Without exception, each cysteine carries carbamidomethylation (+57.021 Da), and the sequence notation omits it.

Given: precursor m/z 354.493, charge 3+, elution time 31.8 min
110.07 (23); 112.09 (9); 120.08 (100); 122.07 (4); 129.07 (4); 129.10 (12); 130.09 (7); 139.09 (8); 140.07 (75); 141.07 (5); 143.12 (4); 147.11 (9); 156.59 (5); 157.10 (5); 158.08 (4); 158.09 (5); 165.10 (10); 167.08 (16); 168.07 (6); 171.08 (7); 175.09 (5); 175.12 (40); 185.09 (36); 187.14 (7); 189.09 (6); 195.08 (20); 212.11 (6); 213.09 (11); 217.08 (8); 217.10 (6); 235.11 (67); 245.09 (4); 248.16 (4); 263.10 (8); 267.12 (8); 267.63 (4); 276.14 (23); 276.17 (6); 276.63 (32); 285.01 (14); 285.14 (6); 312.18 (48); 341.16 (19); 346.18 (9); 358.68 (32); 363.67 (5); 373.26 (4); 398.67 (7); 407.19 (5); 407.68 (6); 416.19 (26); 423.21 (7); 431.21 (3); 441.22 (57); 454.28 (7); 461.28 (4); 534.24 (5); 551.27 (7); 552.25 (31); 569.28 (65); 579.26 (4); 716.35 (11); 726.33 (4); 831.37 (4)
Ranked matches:
1. ETDFQEHR (0.99)
Chemical formula: C44H64N14O17 | Bonds covered: 6 of 7 | Taxon: Dehalobacter restrictus | Neutral mass: 1060.457 Da | Order taken from the database: E1-T2
Ion assignments: 175.12 [y_1+], 312.18 [y_2+], 156.59 [y_2++], 441.22 [y_3+], 569.28 [y_4+], 285.14 [y_4++], 716.35 [y_5+], 358.68 [y_5++], 831.37 [y_6+], 416.19 [y_6++], 158.09 [y_1-NH3+], 423.21 [y_3-H2O+], 212.11 [y_3-H2O++], 551.27 [y_4-H2O+], 552.25 [y_4-NH3+], 276.14 [y_4-H2O++], 276.63 [y_4-NH3++], 407.19 [y_6-H2O++], 407.68 [y_6-NH3++], 213.09 [b_2-H2O+], 189.09 [internal TD-CO], 217.08 [internal TD], 235.11 [internal DF-CO], 263.10 [internal DF], 110.07 [imm(H)], 112.09 [imm(R-NH3)], 120.08 [imm(F)]

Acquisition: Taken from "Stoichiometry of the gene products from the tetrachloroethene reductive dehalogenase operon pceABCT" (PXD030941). Sampled organism(s): Dehalobacter restrictus. The protein sample was treated with trypsin for digestion. Recorded with HCD fragmentation (instrument: Orbitrap Exploris 480).